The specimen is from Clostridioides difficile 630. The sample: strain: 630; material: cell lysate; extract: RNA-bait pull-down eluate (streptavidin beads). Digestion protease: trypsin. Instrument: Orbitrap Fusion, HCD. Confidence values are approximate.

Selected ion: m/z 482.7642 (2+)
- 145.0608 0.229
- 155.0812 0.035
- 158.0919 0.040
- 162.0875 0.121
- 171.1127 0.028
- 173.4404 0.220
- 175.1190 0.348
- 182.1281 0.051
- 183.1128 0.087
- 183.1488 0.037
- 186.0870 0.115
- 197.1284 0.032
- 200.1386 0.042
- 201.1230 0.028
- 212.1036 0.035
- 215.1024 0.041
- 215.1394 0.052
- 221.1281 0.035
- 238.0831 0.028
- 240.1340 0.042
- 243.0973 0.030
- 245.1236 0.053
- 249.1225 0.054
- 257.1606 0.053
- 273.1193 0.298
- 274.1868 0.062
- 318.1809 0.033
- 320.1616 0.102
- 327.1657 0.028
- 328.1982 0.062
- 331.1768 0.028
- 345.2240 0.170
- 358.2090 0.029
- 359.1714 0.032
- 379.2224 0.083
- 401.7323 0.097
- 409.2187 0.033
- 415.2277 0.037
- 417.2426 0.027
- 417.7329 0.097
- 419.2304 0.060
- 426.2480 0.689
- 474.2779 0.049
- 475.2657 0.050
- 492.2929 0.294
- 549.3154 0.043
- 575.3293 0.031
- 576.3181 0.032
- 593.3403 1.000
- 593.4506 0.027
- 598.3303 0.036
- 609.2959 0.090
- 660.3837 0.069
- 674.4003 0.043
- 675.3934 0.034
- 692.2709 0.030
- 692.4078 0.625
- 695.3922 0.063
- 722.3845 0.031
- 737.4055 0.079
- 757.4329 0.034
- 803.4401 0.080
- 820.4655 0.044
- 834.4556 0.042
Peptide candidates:
1. SGQVTFAVR - near certain, 99%
Theoretical neutral mass: 963.5138 Da
Cleavages seen: 7 of 8
Source protein: Phosphatase (CD630_25610, Q182P9)
Precursor neutral mass: 963.514 Da
Fragment annotation:
m/z 593.3403: y5
m/z 692.4078: y6
m/z 175.1190: y1
m/z 273.1193: b3
m/z 492.2929: y4
m/z 145.0608: b2
m/z 345.2240: y3
m/z 186.0870: internal GQ
m/z 320.1616: internal TFA
m/z 401.7323: y7-H2O++
m/z 183.1128: internal VT-H2O
m/z 803.4401: y7-NH3
m/z 328.1982: y3-NH3
m/z 274.1868: y2
m/z 419.2304: internal VTFA
m/z 249.1225: internal TF
m/z 245.1236: a3
m/z 257.1606: y2-NH3
m/z 475.2657: y4-NH3
m/z 820.4655: y7
m/z 674.4003: y6-H2O
m/z 158.0919: y1-NH3
m/z 221.1281: internal TF-CO
m/z 318.1809: internal FAV
m/z 576.3181: y5-NH3
m/z 575.3293: y5-H2O
m/z 201.1230: internal VT
m/z 171.1127: internal AV